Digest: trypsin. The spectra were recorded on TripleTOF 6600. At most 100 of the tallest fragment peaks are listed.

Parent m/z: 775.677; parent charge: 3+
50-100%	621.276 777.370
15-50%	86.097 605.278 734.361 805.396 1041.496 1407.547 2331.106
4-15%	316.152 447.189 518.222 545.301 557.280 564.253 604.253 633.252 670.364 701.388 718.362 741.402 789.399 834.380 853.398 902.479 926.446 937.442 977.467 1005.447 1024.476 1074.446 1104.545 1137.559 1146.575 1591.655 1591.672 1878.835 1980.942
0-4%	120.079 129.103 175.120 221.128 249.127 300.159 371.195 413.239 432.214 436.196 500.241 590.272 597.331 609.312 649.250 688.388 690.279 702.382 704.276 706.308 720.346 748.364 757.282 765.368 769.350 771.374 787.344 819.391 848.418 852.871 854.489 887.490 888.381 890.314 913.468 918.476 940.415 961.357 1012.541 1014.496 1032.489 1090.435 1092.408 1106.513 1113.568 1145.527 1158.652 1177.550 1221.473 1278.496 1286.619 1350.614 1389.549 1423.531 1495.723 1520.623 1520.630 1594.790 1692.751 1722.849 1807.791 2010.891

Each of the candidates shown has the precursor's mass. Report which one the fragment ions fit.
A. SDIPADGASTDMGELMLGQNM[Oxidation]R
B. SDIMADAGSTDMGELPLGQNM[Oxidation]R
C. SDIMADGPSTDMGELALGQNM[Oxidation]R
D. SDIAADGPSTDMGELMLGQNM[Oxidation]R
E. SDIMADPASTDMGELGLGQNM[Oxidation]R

C fits best. Matches (b and y ions) = 8 for A, 14 for B, 24 for C, 8 for D and 15 for E.

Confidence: 99%
Identified fragments:
175.120 y1
436.196 y3
564.253 y4
621.276 y5
734.361 y6
805.396 y7
918.476 y8
1104.545 y10
1350.614 y12
1692.751 y16
1807.791 y17
1878.835 y18
1005.447 y19++
316.152 b3
447.189 b4
518.222 b5
633.252 b6
690.279 b7
1090.435 b11
1221.473 b12
1278.496 b13
1407.547 b14
1520.623 b15
1591.655 b16
557.280 y5-CH4SO
604.253 y5-NH3
670.364 y6-CH4SO
741.402 y7-CH4SO
854.489 y8-CH4SO
1286.619 y12-CH4SO
1389.549 b14-H2O
371.195 int(GELA)
86.097 imm. L/I
Looks chimeric with: MPSAVGYQPTLAEEM[Oxidation]GVLQER/3 at m/z 774.71, with y4 545.301, y6 701.388, b8 834.380, y8 977.467, y9 1106.513, y10 1177.550